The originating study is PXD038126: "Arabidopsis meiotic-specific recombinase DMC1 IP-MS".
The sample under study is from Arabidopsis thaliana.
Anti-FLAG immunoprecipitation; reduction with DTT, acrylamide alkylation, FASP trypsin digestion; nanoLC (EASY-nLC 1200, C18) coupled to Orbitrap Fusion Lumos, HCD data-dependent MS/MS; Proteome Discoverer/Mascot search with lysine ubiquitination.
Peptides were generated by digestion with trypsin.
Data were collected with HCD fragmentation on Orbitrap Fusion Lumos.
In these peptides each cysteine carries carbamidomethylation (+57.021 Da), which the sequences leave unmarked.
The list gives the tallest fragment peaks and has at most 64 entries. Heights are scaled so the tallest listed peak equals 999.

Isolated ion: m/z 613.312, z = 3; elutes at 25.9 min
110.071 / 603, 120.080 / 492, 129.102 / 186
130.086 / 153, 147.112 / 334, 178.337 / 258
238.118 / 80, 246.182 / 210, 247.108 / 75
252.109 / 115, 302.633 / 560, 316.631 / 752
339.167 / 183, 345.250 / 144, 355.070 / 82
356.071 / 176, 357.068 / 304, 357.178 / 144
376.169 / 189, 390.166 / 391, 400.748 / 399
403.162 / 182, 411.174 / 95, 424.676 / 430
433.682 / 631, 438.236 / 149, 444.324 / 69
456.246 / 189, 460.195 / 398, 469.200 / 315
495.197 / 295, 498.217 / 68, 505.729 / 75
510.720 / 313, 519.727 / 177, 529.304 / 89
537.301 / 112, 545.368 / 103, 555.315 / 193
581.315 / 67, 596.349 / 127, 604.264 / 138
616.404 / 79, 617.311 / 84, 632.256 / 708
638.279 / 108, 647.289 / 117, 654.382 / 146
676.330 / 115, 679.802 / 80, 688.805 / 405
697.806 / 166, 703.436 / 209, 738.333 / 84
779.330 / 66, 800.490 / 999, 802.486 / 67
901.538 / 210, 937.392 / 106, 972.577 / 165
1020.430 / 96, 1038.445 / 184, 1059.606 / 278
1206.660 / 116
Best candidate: HNQDHFSATPSATVVVK, very high
Modifications: none
Bond coverage: 14 of 16
Protein: SUPPRESSOR OF ABI3-5 (SUA, F4JCU0)
Protein positions: 261-277
Organism: Arabidopsis thaliana
Order not fixed by the main ion series: H1-N2, Q3-D4
Identified fragments:
110.071 / 603 <imm(H)>, 120.080 / 492 <imm(F)>, 129.102 / 186 <y1-H2O>
130.086 / 153 <y1-NH3>, 147.112 / 334 <y1>, 178.337 / 258 <?>
238.118 / 80 <?>, 246.182 / 210 <y2>, 247.108 / 75 <?>
252.109 / 115 <b2>, 302.633 / 560 <?>, 316.631 / 752 <b5 2+>
339.167 / 183 <?>, 345.250 / 144 <y3>, 355.070 / 82 <?>
356.071 / 176 <?>, 357.068 / 304 <?>, 357.178 / 144 <int SATP>
376.169 / 189 <?>, 390.166 / 391 <b6 2+>, 400.748 / 399 <y8 2+>
403.162 / 182 <?>, 411.174 / 95 <?>, 424.676 / 430 <b7-H2O 2+>
433.682 / 631 <b7 2+>, 438.236 / 149 <?>, 444.324 / 69 <y4>
456.246 / 189 <int PSATV>, 460.195 / 398 <b8-H2O 2+>, 469.200 / 315 <b8 2+>
495.197 / 295 <b4>, 498.217 / 68 <?>, 505.729 / 75 <?>
510.720 / 313 <b9-H2O 2+>, 519.727 / 177 <b9 2+>, 529.304 / 89 <?>
537.301 / 112 <?>, 545.368 / 103 <y5>, 555.315 / 193 <int PSATVV>
581.315 / 67 <?>, 596.349 / 127 <?>, 604.264 / 138 <a5>
616.404 / 79 <y6>, 617.311 / 84 <?>, 632.256 / 708 <b5>
638.279 / 108 <b12-H2O 2+>, 647.289 / 117 <b12 2+>, 654.382 / 146 <?>
676.330 / 115 <?>, 679.802 / 80 <?>, 688.805 / 405 <b13-H2O 2+>
697.806 / 166 <b13 2+>, 703.436 / 209 <y7>, 738.333 / 84 <b14-H2O 2+>
779.330 / 66 <b6>, 800.490 / 999 <y8>, 802.486 / 67 <?>
901.538 / 210 <y9>, 937.392 / 106 <b8>, 972.577 / 165 <y10>
1020.430 / 96 <b9-H2O>, 1038.445 / 184 <b9>, 1059.606 / 278 <y11>
1206.660 / 116 <?>